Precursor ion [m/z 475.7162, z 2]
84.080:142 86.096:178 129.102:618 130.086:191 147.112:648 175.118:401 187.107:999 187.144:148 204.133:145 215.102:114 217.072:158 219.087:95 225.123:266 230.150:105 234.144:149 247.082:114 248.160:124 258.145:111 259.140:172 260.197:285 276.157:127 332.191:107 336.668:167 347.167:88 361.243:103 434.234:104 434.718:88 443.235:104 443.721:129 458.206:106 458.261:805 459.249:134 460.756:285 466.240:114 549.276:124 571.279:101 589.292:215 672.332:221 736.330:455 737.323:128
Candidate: DVM[+15.9949]EQQGK (confident)
Backbone bonds with an ion: 5 of 7
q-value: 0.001
Assigned peaks: 84.08 (immonium K-NH3); 129.10 (y1-H2O+); 130.09 (y1-NH3+); 147.11 (y1+); 187.11 (a2+); 204.13 (y2+); 215.10 (b2+); 332.19 (y3+); 571.28 (y5-H2O+); 589.29 (y5+); 672.33 (y6-CH4SO+); 736.33 (y6+)

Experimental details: The sample: organism: Saccharomyces cerevisiae. The proteins underwent trypsin digestion. Tandem mass spectra were obtained by HCD.